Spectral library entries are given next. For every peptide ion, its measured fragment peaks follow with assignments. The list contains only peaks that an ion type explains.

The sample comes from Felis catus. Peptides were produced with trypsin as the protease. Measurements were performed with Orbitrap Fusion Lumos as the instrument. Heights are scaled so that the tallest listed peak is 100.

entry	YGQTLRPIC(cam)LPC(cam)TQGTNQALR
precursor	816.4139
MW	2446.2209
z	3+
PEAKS
1245.599	100 (y11),
1174.638	99 (a10),
759.412	79 (y7),
988.515	67 (y9),
136.076	41 (imm. Y),
887.470	41 (y8),
1202.634	36 (b10),
1148.551	30 (y10),
175.119	24 (y1),
1061.555	23 (a9),
719.382	23 (b6),
258.091	20 (internal PC(cam)),
101.071	20 (imm. Q),
601.342	20 (y5),
702.393	19 (y6),
901.529	17 (a8),
929.519	16 (b8),
1089.547	16 (b9),
359.138	15 (internal PC(cam)T),
230.096	14 (internal PC(cam)-CO),
371.175	13 (internal PIC(cam)),
133.043	12 (imm. C(cam)),
274.123	9 (internal IC(cam))
END
Assignment confidence: 99%

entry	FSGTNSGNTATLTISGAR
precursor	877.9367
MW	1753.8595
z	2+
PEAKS
1161.620	100 (y12),
889.509	94 (y9),
818.472	87 (y8),
1248.652	84 (y13),
990.557	77 (y10),
604.341	55 (y6),
717.425	48 (y7),
1104.599	47 (y11),
1362.694	45 (y14),
390.209	44 (y4),
120.080	40 (imm. F),
503.293	25 (y5),
175.119	21 (y1),
217.097	18 (b2-H2O),
235.107	18 (b2),
303.177	16 (y3),
207.112	16 (a2),
1144.594	14 (y12-NH3),
274.118	13 (b3-H2O),
216.098	12 (internal TN),
1143.609	12 (y12-H2O),
972.545	12 (y10-H2O),
1230.645	11 (y13-H2O),
373.183	11 (y4-NH3),
202.082	10 (internal NS),
1087.574	10 (y11-NH3),
375.166	9 (b4-H2O),
1231.624	9 (y13-NH3),
1345.667	9 (y14-NH3),
360.152	9 (internal SGTN),
228.098	8 (internal SGT-H2O),
1344.681	8 (y14-H2O),
1520.766	7 (y16),
158.092	6 (y1-NH3),
273.120	6 (internal GTN),
246.108	6 (internal SGT),
292.129	6 (b3),
159.076	6 (internal GT),
1503.729	6 (y16-NH3),
1086.586	5 (y11-H2O),
255.109	5 (internal GTN-H2O),
259.106	5 (internal NSG),
507.220	4 (b5),
800.462	4 (y8-H2O),
229.129	4 (y2-NH3)
END
Assignment confidence: 99%

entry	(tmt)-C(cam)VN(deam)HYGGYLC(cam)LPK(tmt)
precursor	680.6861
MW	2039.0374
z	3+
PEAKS
473.329	100 (y2),
230.170	57 (intact tag),
371.181	44 (b4++),
376.276	44 (y1),
509.735	39 (b7++),
136.075	32 (imm. Y),
591.267	28 (b8++),
110.071	22 (imm. H),
604.296	21 (b3),
481.224	19 (b6++),
741.356	15 (b4),
746.441	15 (y4),
586.412	13 (y3),
647.809	10 (b9++),
1136.638	10 (y8),
390.199	9 (b1),
452.712	9 (b5++)
END
Assignment confidence: 98%

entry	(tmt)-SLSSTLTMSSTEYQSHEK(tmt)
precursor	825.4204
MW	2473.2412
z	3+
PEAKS
729.409	100 (y4),
919.530	99 (b7),
818.481	85 (b6),
230.170	77 (intact tag),
705.399	64 (b5),
505.319	63 (y2),
642.379	52 (y3),
376.275	51 (y1),
901.521	51 (b7-H2O),
1020.530	41 (y6),
430.285	41 (b2),
857.462	36 (y5),
839.452	29 (y5-H2O),
840.440	28 (y5-NH3),
1137.598	28 (b9),
1149.575	27 (y7),
510.771	26 (y6++),
136.075	26 (imm. Y),
104.053	26 (imm. M),
1050.576	24 (b8),
1424.687	24 (y10),
687.386	24 (b5-H2O),
365.208	23 (y4++),
604.348	22 (b4),
110.071	21 (imm. H),
1206.614	21 (b10-H2O),
321.693	20 (y3++),
819.411	20 (p-H2O+++),
420.230	18 (y5-H2O++)
END
Assignment confidence: 99%